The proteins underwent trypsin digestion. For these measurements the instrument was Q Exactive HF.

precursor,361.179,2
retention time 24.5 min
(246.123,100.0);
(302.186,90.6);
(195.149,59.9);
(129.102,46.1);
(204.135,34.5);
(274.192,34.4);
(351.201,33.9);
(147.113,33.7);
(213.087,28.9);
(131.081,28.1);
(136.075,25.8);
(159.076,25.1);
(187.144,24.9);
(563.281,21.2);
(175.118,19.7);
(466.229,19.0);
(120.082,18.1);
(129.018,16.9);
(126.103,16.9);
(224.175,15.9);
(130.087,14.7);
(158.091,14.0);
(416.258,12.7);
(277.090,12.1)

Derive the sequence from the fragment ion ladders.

The neutral mass is 720.343 Da for the 2+ precursor at m/z 361.179.

y series read C-terminus first; origin at water plus a proton (19.018):
y1 147.113: +128.095 = K
y2 204.135: +57.022 = G
y3 351.201: +147.066 = F
y4 466.229: +115.028 = D
y5 563.281: +97.052 = P
Going from the last y ion to the whole peptide (MH+): 158.07 = a gap that may be A + S, or G + T (this step gives no order)

From these steps alone: <gap 158.07>PDFGK.

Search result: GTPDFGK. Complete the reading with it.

158.07: GT, 158.069 by calculation
Total: 720.344 Da calculated, 720.343 Da from the precursor.

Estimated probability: 99%
Matched peaks: immonium F (120.082); y1-H2O (129.102); y1-NH3 (130.087); a2 (131.081); y1 (147.113); b2 (159.076); y2 (204.135); y3 (351.201); y4 (466.229); y5 (563.281)